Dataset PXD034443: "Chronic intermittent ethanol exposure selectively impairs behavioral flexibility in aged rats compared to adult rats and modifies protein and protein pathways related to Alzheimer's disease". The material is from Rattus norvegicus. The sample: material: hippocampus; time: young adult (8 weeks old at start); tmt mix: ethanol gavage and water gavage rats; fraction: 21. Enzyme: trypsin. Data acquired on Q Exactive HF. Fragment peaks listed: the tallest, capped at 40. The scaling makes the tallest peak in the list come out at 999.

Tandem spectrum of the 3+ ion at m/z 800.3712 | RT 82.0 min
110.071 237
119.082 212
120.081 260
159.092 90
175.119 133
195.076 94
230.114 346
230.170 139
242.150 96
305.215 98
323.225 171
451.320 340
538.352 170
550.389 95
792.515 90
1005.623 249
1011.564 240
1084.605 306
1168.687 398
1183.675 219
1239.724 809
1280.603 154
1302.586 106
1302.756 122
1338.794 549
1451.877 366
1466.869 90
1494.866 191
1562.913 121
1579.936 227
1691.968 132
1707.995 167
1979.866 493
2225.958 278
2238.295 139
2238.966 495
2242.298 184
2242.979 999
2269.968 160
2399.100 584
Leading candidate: (+304.21)-DFQWTDNTGLQYENWR + a sodium ion in place of a proton (+21.982 Da) (site open) (30%) / (+304.21)-DFLSDM(+15.99)AMSEVDRFMER (5%)
The fragments do not clearly separate these candidates.
Measured neutral mass: 2398.092 Da
Ion assignments (first sequence): 175.119 -> y1, 1280.603 -> y10, 1979.866 -> y15, 2399.100 -> precursor, 120.081 -> Imm-F, 159.092 -> Imm-W, 305.215 -> whole tag